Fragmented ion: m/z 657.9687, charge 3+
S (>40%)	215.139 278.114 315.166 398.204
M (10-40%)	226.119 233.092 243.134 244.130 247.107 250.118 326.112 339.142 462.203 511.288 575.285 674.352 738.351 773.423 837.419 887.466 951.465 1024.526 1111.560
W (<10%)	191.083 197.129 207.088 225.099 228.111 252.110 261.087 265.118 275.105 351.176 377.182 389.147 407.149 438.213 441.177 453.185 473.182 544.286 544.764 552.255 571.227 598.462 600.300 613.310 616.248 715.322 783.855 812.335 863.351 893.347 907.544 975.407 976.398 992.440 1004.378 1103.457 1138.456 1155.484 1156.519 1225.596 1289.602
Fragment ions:
- a2, 215.139
- y4-CH4SO, 398.204
- y3, 315.166
- y6-CH4SO, 674.352
- b2, 243.134
- y5-CH4SO, 511.288
- y8-CH4SO, 887.466
- y6, 738.351
- y4, 462.203
- y5, 575.285
- y8, 951.465
- y7-CH4SO, 773.423
- y2, 244.130
- y9-CH4SO, 1024.526
- y7, 837.419
- y2-H2O, 226.119
- internal NSH, 339.142
- y10-CH4SO, 1111.560
- internal SHNV, 438.213
- internal HNV, 351.176
- y11-CH4SO, 1225.596
- y13 2+, 783.855
- internal NVY, 377.182
- internal NSHN, 453.185
- y11, 1289.602
- y9 2+, 544.764
- internal YNY, 441.177
Sequence: LEYNYNSHNVYIM(+15.99)AD(-18.01)K, 0.90
Formula: C88H126N22O28S; Calculated monoisotopic mass: 1970.8833 Da; Explained intensity: 64%; Species: Aequorea victoria; Order not fixed by the main ion series: L1-E2, N4-Y5, N6-S7, D15-K16

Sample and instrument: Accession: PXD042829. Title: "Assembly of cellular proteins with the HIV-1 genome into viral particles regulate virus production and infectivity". The sample originates from Homo sapiens. Experimental condition: strain: Jurkat Flp-In T-REx; material: GFP-trap immunoprecipitate from cell lysate. Protease used: trypsin. The spectra were recorded on Q Exactive. Fragment m/z values are singly charged equivalents where a charge could be assigned, and as recorded otherwise.